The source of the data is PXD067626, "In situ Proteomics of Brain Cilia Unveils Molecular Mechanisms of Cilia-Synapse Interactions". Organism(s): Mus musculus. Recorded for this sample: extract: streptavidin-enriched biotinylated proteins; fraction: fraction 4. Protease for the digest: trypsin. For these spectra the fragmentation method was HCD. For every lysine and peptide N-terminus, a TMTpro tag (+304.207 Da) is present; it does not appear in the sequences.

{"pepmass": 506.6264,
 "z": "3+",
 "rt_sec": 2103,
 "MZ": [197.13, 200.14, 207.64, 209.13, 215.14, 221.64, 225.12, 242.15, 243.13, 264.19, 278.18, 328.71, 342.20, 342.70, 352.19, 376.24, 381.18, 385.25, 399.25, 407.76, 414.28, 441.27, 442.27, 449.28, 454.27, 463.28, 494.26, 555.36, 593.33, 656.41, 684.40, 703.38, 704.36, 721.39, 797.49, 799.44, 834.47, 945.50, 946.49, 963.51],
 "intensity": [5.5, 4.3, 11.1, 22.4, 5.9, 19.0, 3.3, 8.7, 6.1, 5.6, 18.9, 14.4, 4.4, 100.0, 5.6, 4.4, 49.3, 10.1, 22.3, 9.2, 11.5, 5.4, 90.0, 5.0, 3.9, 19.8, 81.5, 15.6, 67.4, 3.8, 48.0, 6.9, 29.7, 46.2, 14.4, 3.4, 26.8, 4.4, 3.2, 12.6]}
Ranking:
#1 HLEIIYAINQ | 55%
Measured neutral mass: 1516.857 Da
Peak identities:
int LE-CO: 215.14
b1++: 221.64
int LE-H2O: 225.12
int LE: 243.13
b2++: 278.18
b3++: 342.70
b4++: 399.25
a1: 414.28
b1: 442.27
b2: 555.36
a3: 656.41
b3: 684.40
y6-NH3: 704.36
y6: 721.39
b4: 797.49
y7: 834.47
y8-H2O: 945.50
y8-NH3: 946.49
y8: 963.51